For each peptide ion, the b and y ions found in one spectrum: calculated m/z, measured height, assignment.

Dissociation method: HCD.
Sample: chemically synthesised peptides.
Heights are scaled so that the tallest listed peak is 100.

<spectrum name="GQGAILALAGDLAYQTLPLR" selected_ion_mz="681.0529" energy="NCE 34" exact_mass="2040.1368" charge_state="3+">
<masses>599.388 1317.716 385.256 890.509 175.119 727.446 427.230 961.547 498.340 1246.679 186.087 967.521 611.351 243.109 288.203 314.146 1189.658 1074.631</masses>
<heights>100 96 80 80 80 68 57 51 30 23 21 21 17 15 12 10 10 8</heights>
<assignment>"y5" "y12" "y3" "y7" "y1" "y6" "b5" "y8" "y4" "y11" "b2" "b11" "b7" "b3" "y2" "b4" "y10" "y9"</assignment>
</spectrum>

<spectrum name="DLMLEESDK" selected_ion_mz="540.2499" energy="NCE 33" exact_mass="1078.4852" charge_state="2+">
<masses>851.382 720.341 229.118 607.257 349.172 478.214 147.113 262.140 360.159</masses>
<heights>100 96 70 54 29 27 23 13 11</heights>
<assignment>"y7" "y6" "b2" "y5" "y3" "y4" "y1" "y2" "b3"</assignment>
</spectrum>

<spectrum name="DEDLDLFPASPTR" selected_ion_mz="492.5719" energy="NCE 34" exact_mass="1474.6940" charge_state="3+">
<masses>628.341 373.219 531.289 175.119 314.674 616.320 245.077 460.251 187.113</masses>
<heights>100 21 10 5 5 3 1 1 1</heights>
<assignment>"y6" "y3" "y5" "y1" "y6 2+" "y11 2+" "b2" "y4" "y3 2+"</assignment>
</spectrum>

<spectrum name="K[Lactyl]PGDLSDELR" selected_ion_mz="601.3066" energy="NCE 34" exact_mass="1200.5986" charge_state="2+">
<masses>847.416 1001.490 904.437 732.389 288.203 619.305 175.119 417.246 355.198 501.249 298.176 470.225 532.273 785.368 583.309</masses>
<heights>100 20 18 14 13 12 12 11 9 8 7 5 2 2 2</heights>
<assignment>"y7" "y9" "y8" "y6" "y2" "y5" "y1" "y3" "b3" "y9 2+" "b2" "b4" "y4" "b7" "b5"</assignment>
</spectrum>

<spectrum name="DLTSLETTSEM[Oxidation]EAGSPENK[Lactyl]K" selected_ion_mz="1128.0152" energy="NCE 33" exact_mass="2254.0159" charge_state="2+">
<masses>687.367 330.166 461.272 347.229 1481.631 590.314 147.113</masses>
<heights>100 55 15 13 5 4 3</heights>
<assignment>"y5" "b3" "y3" "y2" "b14" "y4" "y1"</assignment>
</spectrum>

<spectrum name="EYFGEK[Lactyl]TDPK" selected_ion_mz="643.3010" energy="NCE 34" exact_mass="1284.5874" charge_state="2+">
<masses>244.166 846.420 993.489 293.113 660.356 147.113 460.240 789.399 359.193 497.248 1156.552 440.182</masses>
<heights>100 58 28 15 13 11 10 9 7 2 2 1</heights>
<assignment>"y2" "y7" "y8" "b2" "y5" "y1" "y4" "y6" "y3" "y8 2+" "y9" "b3"</assignment>
</spectrum>

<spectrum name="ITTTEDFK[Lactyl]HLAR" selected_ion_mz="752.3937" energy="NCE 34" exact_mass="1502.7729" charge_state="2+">
<masses>958.510 175.119 1289.648 1087.553 1188.601 843.484 496.299 696.415 246.156 215.139 359.240 594.804 1390.696 645.328 695.852 422.245 1008.488</masses>
<heights>100 82 79 76 65 62 56 39 35 30 29 26 26 24 23 11 8</heights>
<assignment>"y7" "y1" "y10" "y8" "y9" "y6" "y4" "y5" "y2" "b2" "y3" "y9 2+" "y11" "y10 2+" "y11 2+" "y6 2+" "b8"</assignment>
</spectrum>

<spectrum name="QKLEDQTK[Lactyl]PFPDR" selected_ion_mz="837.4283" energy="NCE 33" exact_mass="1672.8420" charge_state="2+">
<masses>773.399 175.119 631.320 1417.696 1304.612 1060.542 387.199 1175.569 932.484 831.436 257.161 534.267</masses>
<heights>100 71 58 54 36 31 29 26 16 12 10 6</heights>
<assignment>"y12 2+" "y1" "y5" "y11" "y10" "y8" "y3" "y9" "y7" "y6" "b2" "y4"</assignment>
</spectrum>

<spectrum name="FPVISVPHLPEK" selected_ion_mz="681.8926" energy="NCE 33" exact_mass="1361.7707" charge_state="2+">
<masses>720.404 373.208 245.128 1019.588 906.504 344.197 1118.657 486.292 147.113 608.358 457.281 819.472 276.155 623.351 990.577 643.381 1215.710 510.298 877.493 439.250 544.313 544.319</masses>
<heights>100 82 73 67 60 44 36 23 19 13 12 11 9 7 6 6 5 5 5 4 3 3</heights>
<assignment>"y6" "y3" "b2" "y9" "y8" "b3" "y10" "y4" "y1" "y11 2+" "b4" "y7" "y2" "y5" "b9" "b6" "y11" "y9 2+" "b8" "b8 2+" "b5" "b10 2+"</assignment>
</spectrum>

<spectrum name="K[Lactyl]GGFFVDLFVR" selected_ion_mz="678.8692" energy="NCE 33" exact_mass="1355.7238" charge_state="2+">
<masses>175.119 274.187 649.367 315.166 550.300 258.145 748.435 421.256 609.303</masses>
<heights>100 91 44 27 17 11 8 8 4</heights>
<assignment>"y1" "y2" "y5" "b3" "y9 2+" "b2" "y6" "y3" "b5"</assignment>
</spectrum>

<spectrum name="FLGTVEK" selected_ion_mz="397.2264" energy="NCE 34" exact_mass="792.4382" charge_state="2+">
<masses>533.293 276.155 147.113 646.377 375.224 261.160 476.271</masses>
<heights>100 77 63 37 26 9 7</heights>
<assignment>"y5" "y2" "y1" "y6" "y3" "b2" "y4"</assignment>
</spectrum>